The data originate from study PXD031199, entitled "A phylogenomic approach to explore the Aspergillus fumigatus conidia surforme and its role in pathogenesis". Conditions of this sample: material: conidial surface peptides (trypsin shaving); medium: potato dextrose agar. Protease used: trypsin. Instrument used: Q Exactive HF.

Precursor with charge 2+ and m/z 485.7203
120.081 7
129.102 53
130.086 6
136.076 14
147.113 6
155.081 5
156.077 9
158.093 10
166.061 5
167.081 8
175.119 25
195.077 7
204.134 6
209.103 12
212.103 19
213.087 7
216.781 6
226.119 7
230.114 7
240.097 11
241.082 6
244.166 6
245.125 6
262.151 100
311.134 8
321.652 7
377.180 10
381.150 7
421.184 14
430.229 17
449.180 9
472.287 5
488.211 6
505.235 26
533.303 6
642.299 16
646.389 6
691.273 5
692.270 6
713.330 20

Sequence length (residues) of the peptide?
Number of residues: 8.

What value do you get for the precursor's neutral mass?
Subtract 1.00728 from the m/z and multiply the result by 2: 969.426 Da.

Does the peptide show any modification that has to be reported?
No, none.

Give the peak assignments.
158.093 (y1-17), 175.119 (y1), 209.103 (int. AH), 230.114 (a2), 240.097 (b2-18), 241.082 (b2-17), 245.125 (y2-17), 262.151 (y2), 311.134 (b3-18), 321.652 (y5^2+), 377.180 (y3), 381.150 (int. HQD), 449.180 (b4-17), 488.211 (y4-17), 505.235 (y4), 642.299 (y5), 691.273 (b6-18), 692.270 (b6-17), 713.330 (y6)

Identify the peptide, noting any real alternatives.
QEAHQDSR (very high, 99%)

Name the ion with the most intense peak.
The ion y2 gives the peak at m/z 262.151; it corresponds to the last 2 residues (SR), charge 1+.

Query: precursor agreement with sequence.
From the calculated m/z, 485.7205, an error of -0.4 ppm follows.